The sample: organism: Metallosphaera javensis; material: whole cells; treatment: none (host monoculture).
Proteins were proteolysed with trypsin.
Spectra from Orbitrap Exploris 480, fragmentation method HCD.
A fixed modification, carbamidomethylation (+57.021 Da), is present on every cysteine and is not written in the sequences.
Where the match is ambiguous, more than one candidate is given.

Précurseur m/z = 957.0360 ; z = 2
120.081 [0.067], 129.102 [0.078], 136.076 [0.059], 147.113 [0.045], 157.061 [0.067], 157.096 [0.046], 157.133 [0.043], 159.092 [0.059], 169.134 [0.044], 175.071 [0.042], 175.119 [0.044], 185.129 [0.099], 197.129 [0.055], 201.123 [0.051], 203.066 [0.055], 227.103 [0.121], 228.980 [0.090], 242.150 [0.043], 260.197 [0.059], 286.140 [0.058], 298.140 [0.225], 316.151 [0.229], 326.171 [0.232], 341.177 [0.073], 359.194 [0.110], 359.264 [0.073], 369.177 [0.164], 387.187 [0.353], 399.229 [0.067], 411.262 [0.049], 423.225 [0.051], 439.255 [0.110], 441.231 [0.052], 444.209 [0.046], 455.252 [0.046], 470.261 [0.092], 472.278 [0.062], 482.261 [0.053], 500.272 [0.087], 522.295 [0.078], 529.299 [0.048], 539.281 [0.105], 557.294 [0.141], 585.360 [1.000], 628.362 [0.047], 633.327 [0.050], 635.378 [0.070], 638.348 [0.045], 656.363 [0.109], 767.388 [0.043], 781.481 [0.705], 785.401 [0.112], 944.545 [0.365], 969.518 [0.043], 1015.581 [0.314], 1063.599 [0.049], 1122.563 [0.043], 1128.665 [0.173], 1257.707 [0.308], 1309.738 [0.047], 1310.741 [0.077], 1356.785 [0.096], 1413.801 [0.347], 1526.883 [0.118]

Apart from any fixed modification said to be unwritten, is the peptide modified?
Yes. Modification entry: deamidation on N1.

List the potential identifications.
N(deam)SLALGVEIAYPVPEVLK
Confidence in the match: very strong
Other contenders: none in contention

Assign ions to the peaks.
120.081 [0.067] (?), 129.102 [0.078] (y1-18), 136.076 [0.059] (Imm-Y), 147.113 [0.045] (y1), 157.061 [0.067] (?), 157.096 [0.046] (internal GV), 157.133 [0.043] (internal LA-28), 159.092 [0.059] (?), 169.134 [0.044] (internal PV-28), 175.071 [0.042] (a2), 175.119 [0.044] (?), 185.129 [0.099] (internal LA), 197.129 [0.055] (internal PV), 201.123 [0.051] (internal SL), 203.066 [0.055] (b2), 227.103 [0.121] (internal PE), 228.980 [0.090] (?), 242.150 [0.043] (internal ALG), 260.197 [0.059] (y2), 286.140 [0.058] (internal GVE), 298.140 [0.225] (b3-18), 316.151 [0.229] (b3), 326.171 [0.232] (internal VPE), 341.177 [0.073] (?), 359.194 [0.110] (a4), 359.264 [0.073] (y3), 369.177 [0.164] (b4-18), 387.187 [0.353] (b4), 399.229 [0.067] (?), 411.262 [0.049] (?), 423.225 [0.051] (internal PVPE), 439.255 [0.110] (internal PEVL), 441.231 [0.052] (?), 444.209 [0.046] (?), 455.252 [0.046] (?), 470.261 [0.092] (?), 472.278 [0.062] (a5), 482.261 [0.053] (b5-18), 500.272 [0.087] (b5), 522.295 [0.078] (internal PVPEV), 529.299 [0.048] (a6), 539.281 [0.105] (b6-18), 557.294 [0.141] (b6), 585.360 [1.000] (y5), 628.362 [0.047] (a7), 633.327 [0.050] (?), 635.378 [0.070] (internal PVPEVL), 638.348 [0.045] (b7-18), 656.363 [0.109] (b7), 767.388 [0.043] (b8-18), 781.481 [0.705] (y7), 785.401 [0.112] (b8), 944.545 [0.365] (y8), 969.518 [0.043] (b10), 1015.581 [0.314] (y9), 1063.599 [0.049] (?), 1122.563 [0.043] (?), 1128.665 [0.173] (y10), 1257.707 [0.308] (y11), 1309.738 [0.047] (?), 1310.741 [0.077] (?), 1356.785 [0.096] (y12), 1413.801 [0.347] (y13), 1526.883 [0.118] (y14)

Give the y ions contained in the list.
y1, y2, y3, y5, y7, y8, y9, y10, y11, y12, y13 and y14.

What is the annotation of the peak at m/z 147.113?
Peak at m/z 147.113, assigned y1: the last residue (K), charge 1+.

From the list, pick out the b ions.
b2, b3, b4, b5, b6, b7, b8 and b10.